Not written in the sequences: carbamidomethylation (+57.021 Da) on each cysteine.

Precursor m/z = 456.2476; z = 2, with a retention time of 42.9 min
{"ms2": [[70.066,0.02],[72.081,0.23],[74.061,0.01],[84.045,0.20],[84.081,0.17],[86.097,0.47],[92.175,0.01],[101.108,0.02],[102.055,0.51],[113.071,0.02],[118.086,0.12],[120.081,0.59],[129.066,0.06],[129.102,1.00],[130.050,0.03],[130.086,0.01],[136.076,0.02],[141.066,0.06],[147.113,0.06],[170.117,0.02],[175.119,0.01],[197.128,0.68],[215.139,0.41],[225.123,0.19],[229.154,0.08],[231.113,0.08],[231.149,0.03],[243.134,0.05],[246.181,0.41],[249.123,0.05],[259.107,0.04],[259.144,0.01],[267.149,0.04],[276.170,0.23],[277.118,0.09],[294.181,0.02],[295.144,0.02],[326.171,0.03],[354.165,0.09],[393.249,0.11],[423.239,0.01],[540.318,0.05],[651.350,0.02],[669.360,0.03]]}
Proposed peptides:
1. ELEFFKV [firm]
Modifications: none | Calculated monoisotopic mass: 910.4800 Da | Explained intensity: 66% | Bonds covered: 5 of 6 | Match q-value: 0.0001 | Taxon: Aliivibrio salmonicida | Precursor neutral mass: 910.481 Da | Order taken from the database: E1-L2
Explained peaks:
118.086: y1
246.181: y2
393.249: y3
540.318: y4
669.360: y5
243.134: b2
229.154: y2-NH3
651.350: y5-H2O
225.123: b2-H2O
354.165: b3-H2O
102.055: a1
215.139: a2
249.123: int(EF-CO)
259.107: int(EF-H2O)
267.149: int(FF-CO)
276.170: int(FK)
277.118: int(EF)
295.144: int(FF)
423.239: int(FFK)
72.081: imm V
84.045: imm E-H2O
84.081: imm K-NH3
86.097: imm L/I
101.108: imm K
120.081: imm F

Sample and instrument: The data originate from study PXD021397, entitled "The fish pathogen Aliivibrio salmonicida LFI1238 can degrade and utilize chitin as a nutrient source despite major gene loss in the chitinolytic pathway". The origin of the sample is Aliivibrio salmonicida LFI1238. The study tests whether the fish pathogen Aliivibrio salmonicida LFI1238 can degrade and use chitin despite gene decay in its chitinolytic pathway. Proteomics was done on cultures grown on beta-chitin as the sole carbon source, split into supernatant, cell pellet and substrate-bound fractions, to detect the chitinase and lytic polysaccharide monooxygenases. Sample details: strain: LFI1238; medium: minimal medium with 1% beta-chitin as sole carbon source; time: mid-exponential phase. Digest: trypsin. The fragmentation method was HCD, and the measurements were made on Q Exactive.